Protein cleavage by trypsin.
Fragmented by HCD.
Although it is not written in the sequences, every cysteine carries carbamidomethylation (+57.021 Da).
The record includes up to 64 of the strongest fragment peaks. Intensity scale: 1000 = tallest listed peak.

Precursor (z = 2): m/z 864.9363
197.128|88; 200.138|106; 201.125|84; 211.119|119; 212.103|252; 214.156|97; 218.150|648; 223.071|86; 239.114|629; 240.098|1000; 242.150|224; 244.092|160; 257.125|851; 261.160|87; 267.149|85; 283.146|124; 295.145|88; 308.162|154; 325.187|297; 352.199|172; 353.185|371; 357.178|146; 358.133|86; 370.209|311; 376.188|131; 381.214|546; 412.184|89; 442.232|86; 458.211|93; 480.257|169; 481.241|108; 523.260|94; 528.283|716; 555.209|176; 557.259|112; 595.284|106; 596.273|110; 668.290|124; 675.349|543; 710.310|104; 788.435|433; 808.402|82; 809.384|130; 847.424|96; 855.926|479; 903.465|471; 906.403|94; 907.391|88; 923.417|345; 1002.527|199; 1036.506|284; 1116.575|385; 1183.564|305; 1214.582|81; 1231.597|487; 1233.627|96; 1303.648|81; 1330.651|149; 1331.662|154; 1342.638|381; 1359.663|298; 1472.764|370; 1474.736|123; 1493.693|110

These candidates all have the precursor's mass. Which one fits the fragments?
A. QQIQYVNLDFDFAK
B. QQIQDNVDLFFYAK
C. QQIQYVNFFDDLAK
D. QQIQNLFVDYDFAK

Answer: B

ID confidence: firm
Annotated peaks:
- 218.150: y2 +AK
- 381.214: y3 +Y
- 528.283: y4 +F
- 675.349: y5 +F
- 788.435: y6 +L
- 903.465: y7 +D
- 1002.527: y8 +V
- 1116.575: y9 +N
- 1231.597: y10 +D
- 1359.663: y11 +Q
- 1472.764: y12 +I
- 257.125: b2 +QQ
- 370.209: b3 +I
- 200.138: y2-H2O
- 201.125: y2-NH3
- 1214.582: y10-NH3
- 1342.638: y11-NH3
- 239.114: b2-H2O
- 240.098: b2-NH3
- 352.199: b3-H2O
- 353.185: b3-NH3
- 480.257: b4-H2O
- 481.241: b4-NH3
- 595.284: b5-H2O
- 596.273: b5-NH3
- 710.310: b6-NH3
- 808.402: b7-H2O
- 809.384: b7-NH3
- 923.417: b8-H2O
- 1036.506: b9-H2O
- 1183.564: b10-H2O
- 1330.651: b11-H2O
- 1493.693: b12-H2O
- 855.926: precursor-H2O^2
- 214.156: internal QI-CO
- 242.150: internal QI
- 244.092: internal QD
- 261.160: internal LF
- 267.149: internal FF-CO
- 295.145: internal FF
- 357.178: internal IQD
- 376.188: internal DLF
- 442.232: internal NVDL
- 458.211: internal FFY
- 523.260: internal DLFF
- 1331.662: b11-H2O 13C